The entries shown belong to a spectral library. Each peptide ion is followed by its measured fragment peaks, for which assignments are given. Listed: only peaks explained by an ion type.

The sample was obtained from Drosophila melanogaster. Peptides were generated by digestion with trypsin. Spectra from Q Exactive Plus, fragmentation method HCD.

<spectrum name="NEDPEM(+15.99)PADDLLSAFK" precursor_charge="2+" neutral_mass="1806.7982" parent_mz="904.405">
<masses>129.103 130.087 147.113 216.098 244.093 294.181 342.131 359.120 365.218 374.139 452.251 489.166 565.336 612.304 693.355 725.351 732.252 782.861 872.413 908.470 1076.563 1223.596 1449.698</masses>
<heights>48 18 39 15 37 10 9 19 10 36 12 10 8 11 10 74 19 8 11 9 100 14 20</heights>
<assignment>"y1-H2O+" "y1-NH3+" "y1+" "a2+" "b2+" "y2+" "int EDP" "b3+" "y3+" "int PEM(+15.99)" "y4+" "int DPEM(+15.99)" "y5+" "y11++" "y13-CH4SO++" "y13++" "b6+" "y14++" "precursor-CH4SO++" "y8+" "y10+" "y11+" "y13+"</assignment>
</spectrum>
Conf.: high

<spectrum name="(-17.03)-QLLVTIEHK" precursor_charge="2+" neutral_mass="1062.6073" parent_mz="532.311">
<masses>74.061 84.045 84.081 86.097 101.072 102.056 110.072 129.102 130.086 147.113 173.129 185.165 197.129 201.124 213.160 215.140 225.124 266.162 267.109 284.172 310.213 338.207 363.711 395.205 409.281 413.214 420.253 437.277 481.241 520.315 526.298 538.325 609.337 627.346 726.416 839.500</masses>
<heights>2 6 12 100 3 3 10 11 5 13 4 13 6 5 7 3 2 3 2 9 4 19 7 3 6 5 6 4 3 3 7 3 3 48 14 3</heights>
<assignment>"imm T" "a1+" "imm K-NH3" "imm L/I" "imm Q" "imm E" "imm H" "y1-H2O+" "y1-NH3+" "y1+" "int VT-CO" "int LV-CO" "a2+" "int VT" "int LV" "int TI" "b2+" "y2-H2O+" "int EH" "y2+" "a3+" "b3+" "y6++" "y3-H2O+" "a4+" "y3+" "y7++" "b4+" "int TIEH" "b5-H2O+" "y4+" "b5+" "y5-H2O+" "y5+" "y6+" "y7+"</assignment>
</spectrum>
Conf.: high

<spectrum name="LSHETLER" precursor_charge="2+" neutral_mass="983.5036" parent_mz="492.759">
<masses>84.045 86.097 102.055 110.072 112.087 173.129 175.119 201.123 338.183 392.701 427.212 436.217 483.755 518.292 647.336 784.395</masses>
<heights>13 75 6 27 7 29 30 11 8 100 9 35 17 10 23 8</heights>
<assignment>"imm E-H2O" "imm L/I" "imm E" "imm H" "imm R-NH3" "a2+" "y1+" "b2+" "b3+" "y6++" "y7-H2O++" "y7++" "precursor-H2O++" "y4+" "y5+" "y6+"</assignment>
</spectrum>
Conf.: high

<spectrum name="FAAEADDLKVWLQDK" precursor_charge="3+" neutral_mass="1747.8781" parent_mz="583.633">
<masses>129.103 130.086 143.082 147.113 159.092 173.092 191.118 201.087 219.113 262.140 272.124 290.150 302.099 372.188 373.172 390.198 431.141 503.283 515.306 572.823 630.336 665.854 689.362 721.373 730.375 765.893 788.430 801.411 916.527 1029.607 1144.635 1330.704</masses>
<heights>32 10 9 17 7 15 100 25 57 21 11 10 7 8 8 15 5 19 10 5 7 36 30 10 27 93 32 40 13 10 6 8</heights>
<assignment>"y1-H2O+" "y1-NH3+" "int AA" "y1+" "imm W" "int AE-CO" "a2+" "int AE" "b2+" "y2+" "int AAE" "b3+" "int ADD" "y3-H2O+" "y3-NH3+" "y3+" "int EADD" "y4+" "y8++" "y9++" "y10++" "y11++" "y5+" "y12-H2O++" "y12++" "y13++" "y6+" "y14++" "y7+" "y8+" "y9+" "y11+"</assignment>
</spectrum>
Conf.: high

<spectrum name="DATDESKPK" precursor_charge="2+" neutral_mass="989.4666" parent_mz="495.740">
<masses>70.066 84.081 129.102 130.087 147.113 159.076 187.071 226.155 244.166 402.709 429.221 459.291 486.734 588.338 703.362 804.409</masses>
<heights>19 91 100 25 16 56 65 19 32 61 15 26 36 22 29 53</heights>
<assignment>"imm P" "imm K-NH3" "y1-H2O+" "y1-NH3+" "y1+" "a2+" "b2+" "y2-H2O+" "y2+" "y7++" "y8-H2O++" "y4+" "precursor-H2O++" "y5+" "y6+" "y7+"</assignment>
</spectrum>
Conf.: high

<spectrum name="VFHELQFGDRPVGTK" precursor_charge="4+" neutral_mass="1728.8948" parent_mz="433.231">
<masses>120.081 129.102 130.086 147.113 197.128 219.149 248.160 257.140 267.109 285.135 305.182 329.206 384.203 386.719 414.177 415.230 479.759 488.765 495.262 501.304 513.246 527.263 543.787 544.282 552.794 609.336 626.333 655.321 657.407 664.851 665.343 673.857 754.389 829.451 976.523</masses>
<heights>79 38 27 31 6 7 8 12 14 48 12 19 19 8 22 65 5 100 19 7 30 12 7 70 5 5 20 8 6 5 24 13 9 14 6</heights>
<assignment>"imm F" "y1-H2O+" "y1-NH3+" "y1+" "int PV" "a2+" "y2+" "int FH-CO" "int HE" "int FH" "y3+" "y6++" "b3+" "y7++" "int FHE" "y8++" "y9-H2O++" "y9++" "y13+++" "y5+" "b4+" "int FHEL" "y10-H2O++" "y14+++" "y10++" "y11++" "b5+" "b11-NH3++" "y6+" "y12-H2O++" "y12-NH3++" "y12++" "b6+" "y8+" "y9+"</assignment>
</spectrum>
Conf.: high